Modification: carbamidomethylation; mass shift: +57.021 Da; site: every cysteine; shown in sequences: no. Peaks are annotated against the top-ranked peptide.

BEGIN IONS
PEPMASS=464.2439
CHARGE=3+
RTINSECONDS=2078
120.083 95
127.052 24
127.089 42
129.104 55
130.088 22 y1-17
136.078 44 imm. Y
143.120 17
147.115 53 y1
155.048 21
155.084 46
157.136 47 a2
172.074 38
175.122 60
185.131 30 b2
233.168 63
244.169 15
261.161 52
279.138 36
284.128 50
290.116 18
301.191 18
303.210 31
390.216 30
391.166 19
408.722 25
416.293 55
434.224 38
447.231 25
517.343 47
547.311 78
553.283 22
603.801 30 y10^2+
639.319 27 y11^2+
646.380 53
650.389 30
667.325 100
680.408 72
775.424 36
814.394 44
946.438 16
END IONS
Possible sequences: {"LAADIYRPDDNK": "90%"}
PTMs: none
Elemental formula: C60H95N17O21
Precursor error: +15.1 ppm
Share of listed intensity explained: 16%
Backbone bonds with an ion: 3 of 11
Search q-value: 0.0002
Observed mass: 1389.710 Da
Residues whose order the peaks leave open: A3-N11

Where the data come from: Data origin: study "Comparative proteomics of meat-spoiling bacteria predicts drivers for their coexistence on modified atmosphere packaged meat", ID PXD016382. Sample details: material: bacterial cells; medium: meat simulation medium; time: exponential growth phase. Digest: trypsin. Mass spectrometer Q Exactive HF-X, fragmentation HCD.